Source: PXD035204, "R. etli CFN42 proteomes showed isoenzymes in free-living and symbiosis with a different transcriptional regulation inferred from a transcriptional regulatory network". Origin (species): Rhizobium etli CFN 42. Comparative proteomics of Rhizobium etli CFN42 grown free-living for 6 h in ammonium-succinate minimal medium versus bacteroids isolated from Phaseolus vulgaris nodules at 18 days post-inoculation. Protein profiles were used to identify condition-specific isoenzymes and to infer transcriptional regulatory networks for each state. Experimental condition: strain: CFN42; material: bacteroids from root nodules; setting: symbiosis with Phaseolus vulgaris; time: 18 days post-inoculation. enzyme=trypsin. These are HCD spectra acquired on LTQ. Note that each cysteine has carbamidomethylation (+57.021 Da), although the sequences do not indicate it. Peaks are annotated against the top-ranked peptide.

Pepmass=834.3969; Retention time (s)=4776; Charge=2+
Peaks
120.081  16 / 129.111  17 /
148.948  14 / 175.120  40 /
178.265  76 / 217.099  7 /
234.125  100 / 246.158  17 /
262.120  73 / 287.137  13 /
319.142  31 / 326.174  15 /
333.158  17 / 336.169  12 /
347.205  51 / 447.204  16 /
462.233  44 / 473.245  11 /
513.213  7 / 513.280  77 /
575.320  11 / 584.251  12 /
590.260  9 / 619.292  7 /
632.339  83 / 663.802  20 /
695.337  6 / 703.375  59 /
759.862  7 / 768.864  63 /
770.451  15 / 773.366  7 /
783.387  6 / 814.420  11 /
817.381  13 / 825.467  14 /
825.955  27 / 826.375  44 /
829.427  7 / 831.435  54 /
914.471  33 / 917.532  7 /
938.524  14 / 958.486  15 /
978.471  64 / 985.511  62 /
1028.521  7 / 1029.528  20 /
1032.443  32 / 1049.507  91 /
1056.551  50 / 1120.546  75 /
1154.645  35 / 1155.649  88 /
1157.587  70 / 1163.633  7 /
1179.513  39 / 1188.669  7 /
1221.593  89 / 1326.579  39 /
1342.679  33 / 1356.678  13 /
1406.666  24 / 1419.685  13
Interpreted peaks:
175.120 → y1
246.158 → y2
347.205 → y3
462.233 → y4
575.320 → y5
632.339 → y6
703.375 → y7
831.435 → y8
978.471 → y9
1049.507 → y10
1120.546 → y11
1221.593 → y12
1406.666 → y14
262.120 → b2
319.142 → b3
447.204 → b4
619.292 → b6
914.471 → y9-CH4SO
985.511 → y10-CH4SO
1056.551 → y11-CH4SO
1342.679 → y14-CH4SO
768.864 → y15-NH3++
773.366 → b8-CH4SO
234.125 → a2
287.137 → int GQT
333.158 → int FGQ
120.081 → immonium F
Proposed sequence: NFGQTAAM[+15.9949]QAGIDTAR, probability 99%
Modifications: oxidation on M8 | Molecular formula: C68H110N22O25S | Monoisotopic mass: 1666.7733 Da | Cleavages seen: 14 of 15 | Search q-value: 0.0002 | Protein: Probable glycosyltransferase protein (RHE_CH01319, Q2KAL2) | Organism: Rhizobium etli | Order taken from the database: N1-F2